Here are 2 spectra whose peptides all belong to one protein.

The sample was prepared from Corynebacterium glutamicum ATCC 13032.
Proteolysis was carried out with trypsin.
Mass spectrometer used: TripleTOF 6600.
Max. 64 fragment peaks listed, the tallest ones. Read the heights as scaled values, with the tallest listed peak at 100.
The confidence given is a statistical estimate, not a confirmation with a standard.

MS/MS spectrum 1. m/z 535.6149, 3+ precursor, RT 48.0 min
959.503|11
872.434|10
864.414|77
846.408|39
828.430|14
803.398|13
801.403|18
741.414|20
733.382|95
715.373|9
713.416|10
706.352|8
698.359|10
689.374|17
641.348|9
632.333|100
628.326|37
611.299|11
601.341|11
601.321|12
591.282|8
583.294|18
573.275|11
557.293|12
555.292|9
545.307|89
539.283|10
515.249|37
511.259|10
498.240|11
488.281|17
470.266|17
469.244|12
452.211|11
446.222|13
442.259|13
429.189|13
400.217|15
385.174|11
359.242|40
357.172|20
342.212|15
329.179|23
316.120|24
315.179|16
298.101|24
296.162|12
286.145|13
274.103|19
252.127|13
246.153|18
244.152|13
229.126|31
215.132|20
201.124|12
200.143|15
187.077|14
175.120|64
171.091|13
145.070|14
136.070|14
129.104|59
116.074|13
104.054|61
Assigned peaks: y1+ +R = 175.12; y2+ +A = 246.15; y3+ +I = 359.24; y4+ +E = 488.28; y5+ +G = 545.31; y6+ +S = 632.33; y7+ +T = 733.38; y8+ +M = 864.41; b3+ +AKE = 329.18; b4+ +A = 400.22; b5+ +D = 515.25; b6+ +L = 628.33; b7+ +I = 741.41; y2-NH3+ = 229.13; y3-NH3+ = 342.21; y4-H2O+ = 470.27; y7-H2O+ = 715.37; y8-H2O+ = 846.41; y9-H2O+ = 959.50; b6-NH3+ = 611.30; a7+ = 713.42; internal SGE = 274.10; imm M = 104.05
Top hit: AKEADLIMTSGEIAR
P(correct): 99%

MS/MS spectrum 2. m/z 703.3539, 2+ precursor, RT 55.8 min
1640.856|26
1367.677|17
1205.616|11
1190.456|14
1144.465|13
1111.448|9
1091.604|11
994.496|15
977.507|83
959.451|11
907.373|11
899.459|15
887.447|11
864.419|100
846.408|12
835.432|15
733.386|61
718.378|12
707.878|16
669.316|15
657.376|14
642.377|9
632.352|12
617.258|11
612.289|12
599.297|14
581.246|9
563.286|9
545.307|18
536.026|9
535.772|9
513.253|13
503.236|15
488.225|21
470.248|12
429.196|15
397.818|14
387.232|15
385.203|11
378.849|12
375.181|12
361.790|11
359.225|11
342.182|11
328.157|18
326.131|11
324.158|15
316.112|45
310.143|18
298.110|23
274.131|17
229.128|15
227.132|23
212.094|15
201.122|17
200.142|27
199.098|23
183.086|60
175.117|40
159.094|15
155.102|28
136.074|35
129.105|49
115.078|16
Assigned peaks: y1+ +R = 175.12; y5+ = 545.31; y7+ +TS = 733.39; y8+ +M = 864.42; y9+ +I = 977.51; y11+ +DL = 1205.62; b3+ +EAD = 316.11; b4+ +L = 429.20; y2-NH3+ = 229.13; y8-H2O+ = 846.41
Top hit: EADLIMTSGEIAR
P(correct): 99%

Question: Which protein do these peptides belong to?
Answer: Ascorbate-specific PTS system EIIA component (Cgl3037, Q8NLB1).

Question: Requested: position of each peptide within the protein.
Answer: AKEADLIMTSGEIAR (225-239), EADLIMTSGEIAR (227-239).

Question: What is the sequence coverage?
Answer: Residue count: 15 covered of 270 total (6%).